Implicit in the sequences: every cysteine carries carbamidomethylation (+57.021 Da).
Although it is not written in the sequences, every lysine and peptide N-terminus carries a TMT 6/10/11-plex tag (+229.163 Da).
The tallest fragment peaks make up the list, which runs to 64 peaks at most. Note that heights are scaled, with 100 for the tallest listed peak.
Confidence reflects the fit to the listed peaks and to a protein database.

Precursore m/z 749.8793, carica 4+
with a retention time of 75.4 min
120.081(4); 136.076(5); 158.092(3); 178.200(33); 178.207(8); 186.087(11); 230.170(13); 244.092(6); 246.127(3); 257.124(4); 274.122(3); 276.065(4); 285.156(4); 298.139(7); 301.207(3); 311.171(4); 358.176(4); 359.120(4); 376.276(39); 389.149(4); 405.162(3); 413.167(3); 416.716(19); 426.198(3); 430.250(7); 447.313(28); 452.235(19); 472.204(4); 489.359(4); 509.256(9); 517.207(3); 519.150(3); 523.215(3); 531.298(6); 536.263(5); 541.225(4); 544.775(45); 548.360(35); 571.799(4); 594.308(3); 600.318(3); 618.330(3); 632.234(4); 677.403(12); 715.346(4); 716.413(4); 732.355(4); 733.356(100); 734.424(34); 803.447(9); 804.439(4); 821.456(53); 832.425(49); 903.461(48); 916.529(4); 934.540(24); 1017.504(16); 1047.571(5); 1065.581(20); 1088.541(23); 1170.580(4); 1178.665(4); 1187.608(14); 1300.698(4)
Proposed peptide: AETSDVANAVLDGADCIMLSGETAK
Probability correct: 0.99
Formula: C119[13C]8H212N30[15N]2O46S2
Calculated mass: 2995.4884 Da
Matched intensity: 75%
Bond coverage: 20 of 24
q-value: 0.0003
Protein match: Pyruvate kinase PKLR (Pklr, P53657)
Position in protein: 386-410
Taxon: Mus musculus
Order taken from the database: D12-C16
Interpreted peaks:
120.081(4) (?); 136.076(5) (?); 158.092(3) (internal-AN-CO); 178.200(33) (?); 178.207(8) (?); 186.087(11) (internal-AN); 230.170(13) (tag ion); 244.092(6) (internal-DGA); 246.127(3) (internal-CI-CO); 257.124(4) (internal-ANA); 274.122(3) (internal-CI); 276.065(4) (internal-DC); 285.156(4) (internal-VAN); 298.139(7) (?); 301.207(3) (b1); 311.171(4) (?); 358.176(4) (?); 359.120(4) (internal-DGAD); 376.276(39) (y1); 389.149(4) (internal-DCI); 405.162(3) (internal-CIM); 413.167(3) (?); 416.716(19) (?); 426.198(3) (?); 430.250(7) (b2); 447.313(28) (y2); 452.235(19) (?); 472.204(4) (?); 489.359(4) (?); 509.256(9) (?); 517.207(3) (?); 519.150(3) (?); 523.215(3) (?); 531.298(6) (b3); 536.263(5) (?); 541.225(4) (?); 544.775(45) (?); 548.360(35) (y3); 571.799(4) (?); 594.308(3) (?); 600.318(3) (b4-H2O); 618.330(3) (b4); 632.234(4) (?); 677.403(12) (y4); 715.346(4) (b5-H2O); 716.413(4) (y5-H2O); 732.355(4) (?); 733.356(100) (b5); 734.424(34) (y5); 803.447(9) (y6-H2O); 804.439(4) (?); 821.456(53) (y6); 832.425(49) (b6); 903.461(48) (b7); 916.529(4) (y7-H2O); 934.540(24) (y7); 1017.504(16) (b8); 1047.571(5) (y8-H2O); 1065.581(20) (y8); 1088.541(23) (b9); 1170.580(4) (b10-NH3); 1178.665(4) (y9); 1187.608(14) (b10); 1300.698(4) (b11)

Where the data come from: Taxon: Mus musculus. Recorded for this sample: run type: fraction series; material: liver; genotype: Hlcs floxed; time: 24 h fasted; tmt mix: eGFP-injected control and iCre-injected Hlcs liver knockout; fraction: 14. Protein cleavage by trypsin. Acquisition details: instrument Orbitrap Fusion Lumos, fragmentation HCD.